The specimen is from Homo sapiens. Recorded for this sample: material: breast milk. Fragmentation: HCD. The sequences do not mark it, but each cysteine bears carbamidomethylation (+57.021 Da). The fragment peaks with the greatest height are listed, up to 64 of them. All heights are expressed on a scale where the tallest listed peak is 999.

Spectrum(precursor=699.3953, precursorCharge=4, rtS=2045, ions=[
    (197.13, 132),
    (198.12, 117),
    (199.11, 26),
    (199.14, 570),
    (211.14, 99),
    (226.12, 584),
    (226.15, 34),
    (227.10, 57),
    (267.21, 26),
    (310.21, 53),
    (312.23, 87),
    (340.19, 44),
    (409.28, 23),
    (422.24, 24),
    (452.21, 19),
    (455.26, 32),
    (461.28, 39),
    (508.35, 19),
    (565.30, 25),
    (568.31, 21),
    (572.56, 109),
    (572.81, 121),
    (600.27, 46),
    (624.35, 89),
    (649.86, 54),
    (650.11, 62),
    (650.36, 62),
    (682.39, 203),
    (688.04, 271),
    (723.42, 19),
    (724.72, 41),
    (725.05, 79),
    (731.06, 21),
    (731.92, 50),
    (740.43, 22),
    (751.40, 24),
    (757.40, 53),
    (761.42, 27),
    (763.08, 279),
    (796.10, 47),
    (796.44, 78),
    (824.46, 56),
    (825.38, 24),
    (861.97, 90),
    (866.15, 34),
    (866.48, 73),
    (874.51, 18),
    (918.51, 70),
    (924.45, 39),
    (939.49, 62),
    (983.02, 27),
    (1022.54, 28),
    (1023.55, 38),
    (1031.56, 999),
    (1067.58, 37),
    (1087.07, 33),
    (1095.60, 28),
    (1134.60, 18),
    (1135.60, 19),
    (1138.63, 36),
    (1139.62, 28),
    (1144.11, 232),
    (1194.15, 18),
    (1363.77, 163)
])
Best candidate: VVLPVPQPEIMEVPKAKDTVYTKGR
Conf.: 99%
Lower-ranked matches: none found
Mods: none
Chemical formula: C127H212N32O36S
Mass error: +2.1 ppm
Protein's organism: Homo sapiens
Precursor neutral mass: 2793.552 Da
Peaks accounted for:
197.13	internal PV
198.12	internal PQ-CO
199.11	internal PE-CO
199.14	b(2)
211.14	internal LP
226.12	internal PQ
226.15	internal PK
227.10	internal PE
310.21	internal VLP
312.23	b(3)
340.19	internal PEI
409.28	b(4)
422.24	internal PVPQ
452.21	internal PQPE
455.26	y(12)^3
461.28	y(4)
508.35	b(5)
565.30	internal PQPEI
600.27	internal PEIME
624.35	y(5)
649.86	y(23)^4
650.11	y(23)^4 iso1
650.36	y(23)^4 iso2
682.39	y(12)^2
688.04	y(18)^3
723.42	y(6)
731.92	y(13)^2
763.08	y(20)^3
796.10	y(21)^3
796.44	y(14)^2
824.46	y(7)
861.97	y(15)^2
866.15	y(23)^3
866.48	y(23)^3 iso1
918.51	y(16)^2
939.49	y(8)
983.02	y(17)^2
1022.54	y(18)-H2O^2
1031.56	y(18)^2
1067.58	y(9)
1087.07	y(19)-NH3^2
1135.60	y(20)-NH3^2
1138.63	y(10)
1144.11	y(20)^2
1363.77	y(12)